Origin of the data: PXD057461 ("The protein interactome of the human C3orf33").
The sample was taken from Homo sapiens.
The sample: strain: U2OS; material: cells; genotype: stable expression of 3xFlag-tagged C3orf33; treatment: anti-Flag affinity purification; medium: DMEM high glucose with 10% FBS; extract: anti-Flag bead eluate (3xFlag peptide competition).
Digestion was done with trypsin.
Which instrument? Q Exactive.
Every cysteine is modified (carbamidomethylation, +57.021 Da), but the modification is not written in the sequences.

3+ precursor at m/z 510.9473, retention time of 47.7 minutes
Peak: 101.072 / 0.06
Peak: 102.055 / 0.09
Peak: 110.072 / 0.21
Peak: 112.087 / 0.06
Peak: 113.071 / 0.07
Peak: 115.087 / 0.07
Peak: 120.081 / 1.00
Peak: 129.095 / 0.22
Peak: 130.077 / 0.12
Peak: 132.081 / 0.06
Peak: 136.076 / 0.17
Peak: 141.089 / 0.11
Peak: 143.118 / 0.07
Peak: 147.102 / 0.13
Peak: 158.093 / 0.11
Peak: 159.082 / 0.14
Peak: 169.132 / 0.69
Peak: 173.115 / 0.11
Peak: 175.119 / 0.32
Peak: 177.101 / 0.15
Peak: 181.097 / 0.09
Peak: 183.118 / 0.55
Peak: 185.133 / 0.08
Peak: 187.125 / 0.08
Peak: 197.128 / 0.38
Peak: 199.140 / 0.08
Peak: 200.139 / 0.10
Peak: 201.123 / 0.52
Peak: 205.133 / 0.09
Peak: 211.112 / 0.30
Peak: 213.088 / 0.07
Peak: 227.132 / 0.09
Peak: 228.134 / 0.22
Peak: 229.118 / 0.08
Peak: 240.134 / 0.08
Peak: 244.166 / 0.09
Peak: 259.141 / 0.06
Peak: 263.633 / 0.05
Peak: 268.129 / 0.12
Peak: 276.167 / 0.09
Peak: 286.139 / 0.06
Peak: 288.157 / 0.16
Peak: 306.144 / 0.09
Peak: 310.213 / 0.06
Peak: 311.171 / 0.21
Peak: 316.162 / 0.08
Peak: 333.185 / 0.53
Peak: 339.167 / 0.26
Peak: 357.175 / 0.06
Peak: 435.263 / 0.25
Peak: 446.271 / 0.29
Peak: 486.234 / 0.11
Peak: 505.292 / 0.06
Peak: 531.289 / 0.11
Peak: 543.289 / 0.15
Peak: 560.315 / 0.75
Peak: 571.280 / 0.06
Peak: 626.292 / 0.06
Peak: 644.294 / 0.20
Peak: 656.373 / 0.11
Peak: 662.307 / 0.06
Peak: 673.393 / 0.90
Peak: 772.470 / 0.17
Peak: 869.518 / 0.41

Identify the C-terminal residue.
R = arginine.

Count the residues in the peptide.
Residue count: 15.

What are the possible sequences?
EVGAFGTPVINLGTR (0.99)

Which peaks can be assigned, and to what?
- 120.081: imm. F
- 673.393: y6+
- 560.315: y5+
- 169.132: internal PV-CO
- 333.185: y3+
- 201.123: a2+
- 869.518: y8+
- 197.128: internal PV
- 175.119: y1+
- 211.112: b2-H2O+
- 446.271: y4+
- 339.167: b4-H2O+
- 435.263: y8++
- 228.134: internal IN
- 644.294: b7-H2O+
- 772.470: y7+
- 543.289: y5-NH3+
- 268.129: b3-H2O+
- 486.234: b5-H2O+
- 158.093: y1-NH3+
- 656.373: y6-NH3+
- 200.139: internal IN-CO
- 102.055: a1+
- 306.144: internal FGT
- 276.167: y2+
- 316.162: y3-NH3+
- 229.118: b2+
- 505.292: y10-H2O++
- 662.307: b7+
- 310.213: internal PVI
- 112.087: imm. R-NH3
- 259.141: y2-NH3+
- 357.175: b4+
- 286.139: b3+

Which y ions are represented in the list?
y1, y2, y3, y4, y5, y6, y7 and y8.

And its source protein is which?
Bifunctional UDP-N-acetylglucosamine 2-epimerase/N-acetylmannosamine kinase (GNE, Q9Y223), residues 307 to 321.

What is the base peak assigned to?
Assignment for m/z 120.081: imm. F, i.e. the immonium ion of phenylalanine.